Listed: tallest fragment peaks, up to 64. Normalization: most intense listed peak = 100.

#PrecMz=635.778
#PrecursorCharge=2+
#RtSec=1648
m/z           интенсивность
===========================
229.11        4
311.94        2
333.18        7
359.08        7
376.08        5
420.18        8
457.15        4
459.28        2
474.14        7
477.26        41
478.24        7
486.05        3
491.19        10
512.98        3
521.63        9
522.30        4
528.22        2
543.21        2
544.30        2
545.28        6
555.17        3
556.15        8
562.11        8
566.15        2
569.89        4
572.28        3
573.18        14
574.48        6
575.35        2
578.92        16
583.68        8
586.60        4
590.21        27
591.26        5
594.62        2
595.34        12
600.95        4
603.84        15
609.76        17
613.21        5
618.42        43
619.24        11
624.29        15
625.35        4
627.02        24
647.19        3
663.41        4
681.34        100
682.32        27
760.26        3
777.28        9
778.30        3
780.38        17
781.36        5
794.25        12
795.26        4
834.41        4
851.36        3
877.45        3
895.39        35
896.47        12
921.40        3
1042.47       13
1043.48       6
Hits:
  NNM(ox)DVGFGSGTR	secure, 99%
Mods: oxidation on M3
Formula: C50H79N17O20S
Monoisotopic mass: 1269.5408 Da
Intensity explained: 71%
Backbone bonds with an ion: 9 of 11
Neutral mass: 1269.541 Da
Assigned peaks: {"333.18": "y3", "420.18": "y4", "477.26": "y5", "624.29": "y6", "681.34": "y7", "780.38": "y8", "895.39": "y9", "1042.47": "y10", "521.63": "y10 2+", "578.92": "y11 2+", "229.11": "b2", "376.08": "b3", "491.19": "b4", "590.21": "b5", "647.19": "b6", "794.25": "b7", "851.36": "b8", "459.28": "y5-H2O", "663.41": "y7-H2O", "877.45": "y9-H2O", "359.08": "b3-NH3", "474.14": "b4-NH3", "572.28": "b5-H2O", "573.18": "b5-NH3", "777.28": "b7-NH3", "921.40": "b9-NH3", "627.02": "precursor-H2O 2+", "478.24": "y5 isotope", "591.26": "b5 isotope", "625.35": "y6 isotope", "682.32": "y7 isotope", "778.30": "b7-NH3 isotope", "781.36": "y8 isotope", "795.26": "b7 isotope", "896.47": "y9 isotope", "1043.48": "y10 isotope"}

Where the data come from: Digestion was done with trypsin. Instrument: LTQ Orbitrap Velos, CID. Expect fragment mass errors of up to 0.5 m/z.